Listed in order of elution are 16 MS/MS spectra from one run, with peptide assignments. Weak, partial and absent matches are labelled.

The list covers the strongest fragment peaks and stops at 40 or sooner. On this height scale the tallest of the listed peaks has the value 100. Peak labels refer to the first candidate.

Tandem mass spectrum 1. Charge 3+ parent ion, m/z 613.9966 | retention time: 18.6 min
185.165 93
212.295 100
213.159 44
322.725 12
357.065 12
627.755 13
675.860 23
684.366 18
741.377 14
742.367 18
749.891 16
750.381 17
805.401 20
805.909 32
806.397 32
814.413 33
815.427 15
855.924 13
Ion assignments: none
Best match: unknown

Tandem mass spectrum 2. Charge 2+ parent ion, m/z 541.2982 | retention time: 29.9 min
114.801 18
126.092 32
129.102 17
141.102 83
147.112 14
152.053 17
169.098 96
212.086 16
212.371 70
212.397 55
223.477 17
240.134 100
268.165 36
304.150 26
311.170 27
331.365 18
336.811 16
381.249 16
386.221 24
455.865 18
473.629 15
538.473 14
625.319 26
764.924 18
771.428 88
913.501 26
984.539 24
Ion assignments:
147.11 y1 +K
771.43 y6
386.22 y6++
913.50 y8 +AA
984.54 y9 +A
169.10 b2 +PA
240.13 b3 +A
311.17 b4 +A
129.10 y1-H2O
141.10 a2
268.17 int. PK[+42.0106]
381.25 int. PK[+42.0106]L
625.32 int. PK[+42.0106]LED
126.09 imm K(ac)-NH3
Best match: PAAAPK[+42.0106]LEDK (confidence 99%)
Elemental formula: C48H80N12O16
Residues the ladder does not order: P5-D9

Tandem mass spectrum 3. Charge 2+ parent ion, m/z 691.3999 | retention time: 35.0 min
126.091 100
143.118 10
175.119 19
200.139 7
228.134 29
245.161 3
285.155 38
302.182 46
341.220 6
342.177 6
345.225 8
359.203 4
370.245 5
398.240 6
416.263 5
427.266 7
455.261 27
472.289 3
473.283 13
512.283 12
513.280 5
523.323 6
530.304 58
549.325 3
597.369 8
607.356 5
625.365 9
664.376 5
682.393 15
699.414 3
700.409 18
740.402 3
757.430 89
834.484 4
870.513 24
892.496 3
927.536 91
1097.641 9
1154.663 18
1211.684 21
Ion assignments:
175.12 y1 +R
345.23 y3 +GL
699.41 y7
1154.66 y11
682.39 p-H2O++
Best match: RAALRDVTGPGLR (confidence 30%) or MLPLERVLASPR (confidence 10%)

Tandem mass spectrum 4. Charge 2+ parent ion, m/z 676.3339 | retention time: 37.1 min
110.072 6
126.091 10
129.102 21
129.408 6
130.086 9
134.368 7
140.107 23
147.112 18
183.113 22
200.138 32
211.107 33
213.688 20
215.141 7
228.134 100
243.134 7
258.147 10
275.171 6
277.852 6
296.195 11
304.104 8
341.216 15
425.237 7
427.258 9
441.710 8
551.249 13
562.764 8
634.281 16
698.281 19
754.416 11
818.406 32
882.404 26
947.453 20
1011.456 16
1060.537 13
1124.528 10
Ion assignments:
147.11 y1 +K
275.17 y2 +Q
551.25 y4 +M[+15.9949]E
882.40 y6 +K[+72.0211]M
441.71 y6++
1011.46 y7 +E
1124.53 y8 +L
562.76 y8++
228.13 b2 +LN
341.22 b3 +L
129.10 y1-H2O
130.09 y1-NH3
258.15 y2-NH3
818.41 y6-CH4SO
947.45 y7-CH4SO
1060.54 y8-CH4SO
211.11 b2-NH3
200.14 a2
215.14 int. LE-CO
243.13 int. LE
Best match: LNLEK[+72.0211]MM[+15.9949]EQK (confidence 60%) or LNLEK[+72.0211]M[+15.9949]MEQK (confidence 15%)

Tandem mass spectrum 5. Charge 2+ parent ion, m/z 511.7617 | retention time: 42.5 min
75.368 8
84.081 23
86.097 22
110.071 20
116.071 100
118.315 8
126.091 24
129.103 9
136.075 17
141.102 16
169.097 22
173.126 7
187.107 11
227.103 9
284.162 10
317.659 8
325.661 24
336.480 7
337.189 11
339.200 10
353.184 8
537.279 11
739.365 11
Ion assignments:
116.07 y1 +P
187.11 y2 +A
284.16 y3 +P
227.10 b2 +PE
739.37 b7
169.10 y2-H2O
337.19 y4-H2O
325.66 b6-H2O++
126.09 imm K(ac)-NH3
Best match: PEPSK[+42.0106]SAPAP (confidence 75%)

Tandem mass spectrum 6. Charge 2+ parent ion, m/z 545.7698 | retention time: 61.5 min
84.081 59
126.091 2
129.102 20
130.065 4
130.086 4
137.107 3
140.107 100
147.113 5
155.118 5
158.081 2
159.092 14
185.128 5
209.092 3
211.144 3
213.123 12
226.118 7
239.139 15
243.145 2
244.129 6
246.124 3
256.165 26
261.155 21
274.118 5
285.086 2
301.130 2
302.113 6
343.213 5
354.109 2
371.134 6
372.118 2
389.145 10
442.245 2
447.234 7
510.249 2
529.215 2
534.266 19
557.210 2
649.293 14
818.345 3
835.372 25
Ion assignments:
147.11 y1 +K
261.16 y2 +N
447.23 y3 +W
534.27 y4 +S
649.29 y5 +D
835.37 y6 +W
510.25 y7++ +K[+56.0262]
256.17 b2 +AK[+56.0262]
442.25 b3 +W
129.10 y1-H2O
130.09 y1-NH3
243.15 y2-H2O
244.13 y2-NH3
818.35 y6-NH3
239.14 b2-NH3
371.13 int. WDS-H2O
389.15 int. WDS
84.08 imm K-NH3
159.09 imm W
Best match: AK[+56.0262]WDSWNK (confidence 90%)
Elemental formula: C51H71N13O14
Residues the ladder does not order: none

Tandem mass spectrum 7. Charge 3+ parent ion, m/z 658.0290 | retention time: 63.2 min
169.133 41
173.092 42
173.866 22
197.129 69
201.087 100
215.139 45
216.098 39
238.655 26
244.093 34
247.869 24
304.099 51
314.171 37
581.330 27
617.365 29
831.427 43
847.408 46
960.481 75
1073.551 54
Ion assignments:
617.37 y5
847.41 y7 +DD
960.48 y8 +L
201.09 b2 +AE
314.17 b3 +I
173.09 a2
169.13 int. VP-CO
197.13 int. VP
Best match: AEIVPVTTTVLDDKGDK[+42.0106]K with an M+1 precursor (confidence 45%) or AEIVPVTTTVLDDK[+42.0106]GDKK with an M+1 precursor (confidence 35%)

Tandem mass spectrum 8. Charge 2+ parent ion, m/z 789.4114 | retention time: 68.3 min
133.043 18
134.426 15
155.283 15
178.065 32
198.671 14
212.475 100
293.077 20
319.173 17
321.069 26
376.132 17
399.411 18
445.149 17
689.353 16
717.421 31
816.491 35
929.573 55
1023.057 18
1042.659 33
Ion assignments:
319.17 y3 +SGR
717.42 y6 +LTK[+56.0262]
816.49 y7 +V
929.57 y8 +I
1042.66 y9 +I
321.07 b2 +C[+57.0215]C[+57.0215]
133.04 a1
293.08 a2
Best match: C[+57.0215]C[+57.0215]SGAIIVLTK[+56.0262]SGR (confidence 40%)

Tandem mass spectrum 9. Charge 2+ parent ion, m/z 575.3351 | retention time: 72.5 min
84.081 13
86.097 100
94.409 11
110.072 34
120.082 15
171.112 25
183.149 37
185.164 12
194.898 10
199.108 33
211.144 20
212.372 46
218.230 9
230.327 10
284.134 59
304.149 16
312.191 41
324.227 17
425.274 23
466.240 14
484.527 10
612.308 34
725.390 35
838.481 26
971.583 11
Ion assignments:
284.13 y2 +HQ
612.31 y6
725.39 y7 +L
838.48 y8 +L
199.11 b2 +TP
312.19 b3 +I
425.27 b4 +L
171.11 a2
183.15 int. PI-CO
211.14 int. PI
324.23 int. PIL
86.10 imm L/I
110.07 imm H
Best match: TPILLGSLAHQ (confidence 99%)
Elemental formula: C52H88N14O15
Specificity: one end was not made by the enzyme
Residues the ladder does not order: T1-P2, G6-A9, H10-Q11

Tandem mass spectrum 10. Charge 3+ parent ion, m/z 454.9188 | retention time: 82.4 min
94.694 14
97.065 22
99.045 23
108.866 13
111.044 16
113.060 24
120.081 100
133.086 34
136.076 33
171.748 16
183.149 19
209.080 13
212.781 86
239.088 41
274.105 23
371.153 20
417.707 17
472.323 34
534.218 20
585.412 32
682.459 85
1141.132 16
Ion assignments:
472.32 y3 +IK[+56.0262]R
585.41 y4 +L
682.46 y5 +P
274.11 b3 +SGE
534.22 b5 +YP
120.08 imm F
136.08 imm Y
Best match: SGEYPFPLIK[+56.0262]R (confidence 90%)
Elemental formula: C65H99N15O17
Residues the ladder does not order: S1-E3, Y4-P5, I9-R11

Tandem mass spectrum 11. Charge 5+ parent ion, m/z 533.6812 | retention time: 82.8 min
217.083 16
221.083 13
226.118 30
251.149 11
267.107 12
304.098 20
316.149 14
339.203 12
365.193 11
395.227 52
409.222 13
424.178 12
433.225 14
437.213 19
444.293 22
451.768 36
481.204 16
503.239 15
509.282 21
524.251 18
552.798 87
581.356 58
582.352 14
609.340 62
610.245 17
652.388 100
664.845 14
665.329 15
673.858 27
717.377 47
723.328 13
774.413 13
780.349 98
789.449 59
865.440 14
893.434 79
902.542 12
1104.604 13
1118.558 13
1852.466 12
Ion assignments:
444.29 y3 +K[+27.9949]LR
581.36 y4 +H
652.39 y5 +A
789.45 y6 +H
395.23 y6++
902.54 y7 +L
451.77 y7++
509.28 y8++ +D
1104.60 y9 +S
552.80 y9++
609.34 y10++ +L
673.86 y11++ +E
717.38 y12++ +S
437.21 b4
665.33 b6 +LD
780.35 b7 +D
893.43 b8 +L
524.25 b10++ +PG
1118.56 b11 +A
409.22 a4
865.44 a8
217.08 int. SE
226.12 int. PGA
251.15 int. HL
267.11 int. EH
316.15 int. LSD
339.20 int. LPGA
365.19 int. AHK[+27.9949]
481.20 int. HLDD
Best match: AVEHLDDLPGALSELSDLHAHK[+27.9949]LR (confidence 90%)
Elemental formula: C116H186N34O38
Residues the ladder does not order: A1-H4, L5-D6, P9-G10, K22-R24

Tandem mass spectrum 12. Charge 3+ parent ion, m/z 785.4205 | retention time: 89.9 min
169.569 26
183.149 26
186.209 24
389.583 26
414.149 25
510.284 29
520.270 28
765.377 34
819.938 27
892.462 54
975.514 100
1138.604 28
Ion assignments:
765.38 y7
975.51 y9 +PI
892.46 b8
520.27 b9++ +F
1138.60 b10 +V
Best match: SK[+56.0262]LNHNAAFVQIPIGLEGDFK (confidence 35%)

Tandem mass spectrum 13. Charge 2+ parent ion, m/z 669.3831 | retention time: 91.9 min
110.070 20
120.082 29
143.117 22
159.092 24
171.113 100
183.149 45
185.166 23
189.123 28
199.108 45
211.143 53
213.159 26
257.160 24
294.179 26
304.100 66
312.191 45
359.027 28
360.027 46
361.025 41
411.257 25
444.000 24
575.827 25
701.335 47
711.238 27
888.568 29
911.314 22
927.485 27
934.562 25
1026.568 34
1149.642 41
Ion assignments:
189.12 y2 +LG
701.34 y8
1026.57 y11 +VLL
199.11 b2 +TP
312.19 b3 +L
411.26 b4 +V
1149.64 b12
294.18 b3-H2O
171.11 a2
183.15 int. PL-CO
185.17 int. LV-CO
211.14 int. PL
213.16 int. LV
110.07 imm H
120.08 imm F
Best match: TPLVLLHGFGGGLG (confidence 85%)
Elemental formula: C63H100N16O16
Specificity: one end was not made by the enzyme
Residues the ladder does not order: T1-P2, H7-G12, L13-G14

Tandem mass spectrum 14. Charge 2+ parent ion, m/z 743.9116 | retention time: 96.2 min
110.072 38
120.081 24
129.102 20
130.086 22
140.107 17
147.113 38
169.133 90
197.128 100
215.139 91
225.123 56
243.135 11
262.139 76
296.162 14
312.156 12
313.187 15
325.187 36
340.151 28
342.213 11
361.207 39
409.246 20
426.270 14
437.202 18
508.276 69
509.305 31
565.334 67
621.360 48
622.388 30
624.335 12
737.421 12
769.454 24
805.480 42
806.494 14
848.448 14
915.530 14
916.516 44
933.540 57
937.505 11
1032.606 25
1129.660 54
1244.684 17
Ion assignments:
147.11 y1 +K
262.14 y2 +D
361.21 y3 +V
508.28 y4 +F
621.36 y5 +L
805.48 y6 +K[+56.0262]
933.54 y7 +Q
1032.61 y8 +V
1129.66 y9 +P
565.33 y9++
1244.68 y10 +D
243.14 b2 +EL
129.10 y1-H2O
130.09 y1-NH3
915.53 y7-H2O
916.52 y7-NH3
225.12 b2-H2O
340.15 b3-H2O
437.20 b4-H2O
848.45 b7-H2O
215.14 a2
169.13 int. PV-CO
197.13 int. PV
312.16 int. DPV
313.19 int. QK[+56.0262]
325.19 int. PVQ
426.27 int. QK[+56.0262]L
509.31 int. PVQK[+56.0262]
622.39 int. PVQK[+56.0262]L
120.08 imm F
Best match: ELDPVQK[+56.0262]LFVDK (confidence 90%)
Elemental formula: C69H111N15O21
Residues the ladder does not order: E1-L2

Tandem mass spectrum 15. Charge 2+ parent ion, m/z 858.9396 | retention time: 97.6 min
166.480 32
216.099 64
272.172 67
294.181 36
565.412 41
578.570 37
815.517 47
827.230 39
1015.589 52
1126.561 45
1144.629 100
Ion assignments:
272.17 y2 +PR
815.52 y6
1015.59 y8 +EA
1144.63 y9 +E
216.10 b2 +NT
Best match: NTGNWEEALK[+56.0262]FVPR (confidence 40%)

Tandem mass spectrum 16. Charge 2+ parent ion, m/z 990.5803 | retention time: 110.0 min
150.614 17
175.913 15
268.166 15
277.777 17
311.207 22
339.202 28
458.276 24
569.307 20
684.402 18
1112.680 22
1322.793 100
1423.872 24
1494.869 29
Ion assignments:
684.40 y5
1112.68 y9
1322.79 y11 +PL
1423.87 y12 +T
1494.87 y13 +A
339.20 b4
311.21 a4
268.17 int. PGL
Best match: APGLFATPLLTTLPEK[+56.0262]VR (confidence 40%)

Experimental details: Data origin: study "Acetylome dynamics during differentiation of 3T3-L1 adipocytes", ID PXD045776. The sample was taken from Mus musculus. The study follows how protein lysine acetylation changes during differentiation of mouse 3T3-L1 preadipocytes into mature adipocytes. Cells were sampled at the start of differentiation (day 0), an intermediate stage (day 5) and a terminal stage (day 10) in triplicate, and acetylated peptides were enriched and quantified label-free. Experimental condition: strain: 3T3-L1; material: differentiating adipocyte cells; extract: acetyl-lysine peptide immunoaffinity enrichment. Digestion protease: trypsin. Analysis was carried out on Q Exactive HF.